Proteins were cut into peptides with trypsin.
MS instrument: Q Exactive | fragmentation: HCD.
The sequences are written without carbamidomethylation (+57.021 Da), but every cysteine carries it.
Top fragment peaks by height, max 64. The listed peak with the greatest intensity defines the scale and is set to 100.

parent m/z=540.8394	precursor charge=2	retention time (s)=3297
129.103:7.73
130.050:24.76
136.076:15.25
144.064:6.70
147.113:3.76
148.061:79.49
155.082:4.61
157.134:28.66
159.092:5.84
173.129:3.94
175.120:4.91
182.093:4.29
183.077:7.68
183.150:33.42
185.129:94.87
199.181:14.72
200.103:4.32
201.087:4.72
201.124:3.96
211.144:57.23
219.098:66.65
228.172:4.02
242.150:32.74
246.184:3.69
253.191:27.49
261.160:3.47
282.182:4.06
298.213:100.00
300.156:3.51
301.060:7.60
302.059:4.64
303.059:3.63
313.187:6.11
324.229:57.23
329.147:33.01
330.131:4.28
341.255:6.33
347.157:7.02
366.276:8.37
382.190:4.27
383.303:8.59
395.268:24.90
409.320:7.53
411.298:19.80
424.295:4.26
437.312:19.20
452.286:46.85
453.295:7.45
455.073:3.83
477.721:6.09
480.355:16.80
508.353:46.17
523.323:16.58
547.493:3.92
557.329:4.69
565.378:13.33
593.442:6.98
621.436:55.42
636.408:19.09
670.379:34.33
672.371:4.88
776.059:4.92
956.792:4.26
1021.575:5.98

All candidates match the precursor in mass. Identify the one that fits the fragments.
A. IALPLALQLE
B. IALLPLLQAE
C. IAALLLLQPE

IALLPLLQAE, choice B.

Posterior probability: 99%
Fragment matches: 148.061 (y1) | 219.098 (y2) | 347.157 (y3) | 670.379 (y6) | 185.129 (b2) | 298.213 (b3) | 411.298 (b4) | 508.353 (b5) | 621.436 (b6) | 130.050 (y1-H2O) | 201.087 (y2-H2O) | 329.147 (y3-H2O) | 330.131 (y3-NH3) | 157.134 (a2) | 383.303 (a4) | 480.355 (a5) | 593.442 (a6) | 183.150 (int LP-CO) | 200.103 (int QA) | 211.144 (int LP) | 242.150 (int LQ) | 313.187 (int LQA) | 324.229 (int LLP) | 395.268 (int ALLP) | 437.312 (int LLPL) | 452.286 (int PLLQ) | 523.323 (int PLLQA)